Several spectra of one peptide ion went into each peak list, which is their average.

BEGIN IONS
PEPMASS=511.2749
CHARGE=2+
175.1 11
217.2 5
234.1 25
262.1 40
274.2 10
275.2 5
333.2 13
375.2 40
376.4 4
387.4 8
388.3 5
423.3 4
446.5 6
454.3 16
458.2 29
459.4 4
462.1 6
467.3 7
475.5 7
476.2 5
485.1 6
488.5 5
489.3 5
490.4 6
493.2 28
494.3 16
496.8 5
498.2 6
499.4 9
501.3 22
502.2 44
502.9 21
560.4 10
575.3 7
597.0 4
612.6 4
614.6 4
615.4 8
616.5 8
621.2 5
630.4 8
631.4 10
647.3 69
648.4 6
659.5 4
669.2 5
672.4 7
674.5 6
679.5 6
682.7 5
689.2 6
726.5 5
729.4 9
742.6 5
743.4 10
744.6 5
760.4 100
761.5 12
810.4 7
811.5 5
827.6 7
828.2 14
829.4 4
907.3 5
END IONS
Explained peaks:
175.1	y1 +R
333.2	y3 +AS
560.4	y5 +NL
647.3	y6 +S
760.4	y7 +L
454.3	y8++ +F
375.2	b3 +NFL
630.4	y6-NH3
672.4	b6-NH3
234.1	a2
262.1	y2 or b2
743.4	b7-NH3 or y7-NH3
502.2	p-H2O++
376.4	b3 isotope
648.4	y6 isotope
761.5	y7 isotope
Best candidate: NFLSNLASR
Conf.: very high, 99%
Elemental formula: C44H72N14O14 | Monoisotopic mass: 1020.5352 Da | Cleavages seen: 6 of 8 | Taxon: Schizosaccharomyces pombe

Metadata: Taxon: Schizosaccharomyces pombe. Ion dissociation was performed by CID. Fragments were measured at unit resolution, so match them within 0.5 m/z.